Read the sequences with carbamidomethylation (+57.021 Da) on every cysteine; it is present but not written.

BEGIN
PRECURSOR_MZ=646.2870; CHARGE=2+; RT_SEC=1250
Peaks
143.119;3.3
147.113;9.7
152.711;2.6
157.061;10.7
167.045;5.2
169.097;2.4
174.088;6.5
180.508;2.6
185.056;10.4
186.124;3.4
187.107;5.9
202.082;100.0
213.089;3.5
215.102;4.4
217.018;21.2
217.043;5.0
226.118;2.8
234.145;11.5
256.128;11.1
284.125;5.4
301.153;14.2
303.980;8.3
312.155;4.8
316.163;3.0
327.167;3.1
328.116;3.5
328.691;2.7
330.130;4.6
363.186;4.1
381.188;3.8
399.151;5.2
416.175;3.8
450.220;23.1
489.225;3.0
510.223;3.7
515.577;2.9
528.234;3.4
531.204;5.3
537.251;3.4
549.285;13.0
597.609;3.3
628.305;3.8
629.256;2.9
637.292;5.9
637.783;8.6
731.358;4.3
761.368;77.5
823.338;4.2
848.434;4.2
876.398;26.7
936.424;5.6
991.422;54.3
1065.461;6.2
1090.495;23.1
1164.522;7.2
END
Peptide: SNVDDPDVSESK
Chance of being right: 99%
Modifications: none
Monoisotopic mass: 1290.5576 Da
Organism: Bos taurus
Neutral mass: 1290.559 Da
Marked peaks: 202.08: b2; 761.37: y7; 991.42: y9; 876.40: y8; 450.22: y4; 1090.50: y10; 301.15: b3; 549.29: y5; 234.15: y2; 185.06: b2-NH3; 147.11: y1; 174.09: a2; 187.11: VS internal; 284.13: b3-NH3; 531.20: b5; 399.15: b4-NH3; 312.16: PDV internal; 330.13: VDD internal; 215.10: VD internal; 363.19: y3; 381.19: y7 2+; 416.18: b4; 328.12: DDP internal; 213.09: DP internal; 528.23: PDVSE internal; 169.10: VS-H2O internal

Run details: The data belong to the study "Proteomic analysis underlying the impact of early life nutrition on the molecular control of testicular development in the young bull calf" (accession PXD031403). Sample species: Bos taurus. Sample details: material: testes parenchyma. The sample was digested using trypsin. Acquired on Q Exactive with HCD.